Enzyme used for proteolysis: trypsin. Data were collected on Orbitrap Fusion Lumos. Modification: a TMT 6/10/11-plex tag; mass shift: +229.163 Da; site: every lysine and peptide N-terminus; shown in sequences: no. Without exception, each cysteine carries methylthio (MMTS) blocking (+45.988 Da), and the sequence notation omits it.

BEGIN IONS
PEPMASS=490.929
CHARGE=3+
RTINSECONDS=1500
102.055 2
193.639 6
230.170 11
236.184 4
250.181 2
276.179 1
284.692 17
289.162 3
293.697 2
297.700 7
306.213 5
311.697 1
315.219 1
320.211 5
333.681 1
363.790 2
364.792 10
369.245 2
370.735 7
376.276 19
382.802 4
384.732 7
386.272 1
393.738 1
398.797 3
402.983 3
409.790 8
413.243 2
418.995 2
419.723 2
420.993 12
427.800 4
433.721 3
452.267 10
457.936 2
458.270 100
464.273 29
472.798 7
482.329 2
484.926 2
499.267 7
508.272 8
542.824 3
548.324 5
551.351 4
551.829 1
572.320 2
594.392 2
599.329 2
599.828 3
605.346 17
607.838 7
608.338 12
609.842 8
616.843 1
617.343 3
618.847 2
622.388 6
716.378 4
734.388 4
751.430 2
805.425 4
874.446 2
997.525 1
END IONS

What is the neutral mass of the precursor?
From (m/z − 1.00728) × 3 we get 1469.765 Da.

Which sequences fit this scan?
RLS[Phospho]AEGGDK
Estimated probability: 0.99

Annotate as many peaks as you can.
immonium E 102.055, b1 2+ 193.639, cleaved tag 230.170, b2 2+ 250.181, b3-H3PO4 2+ 284.692, b4-H3PO4 2+ 320.211, b3 2+ 333.681, y1 376.276, b5-H3PO4 2+ 384.732, b1 386.272, b6-H3PO4 2+ 413.243, b5 2+ 433.721, precursor-H3PO4 3+ 458.270, b2-NH3 482.329, precursor-H2O 3+ 484.926, b8-H3PO4 2+ 499.267, y3 548.324, y4 605.346, y5-H2O 716.378, y5 734.388, y6 805.425, y7-H3PO4 874.446, b8-H3PO4 997.525

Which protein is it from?
Zinc finger SWIM domain-containing protein 8 (Zswim8, Q3UHH1), residues 562 to 570.

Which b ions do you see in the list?
b1, b2, b3 and b5.

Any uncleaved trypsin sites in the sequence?
After R1; 1 in total.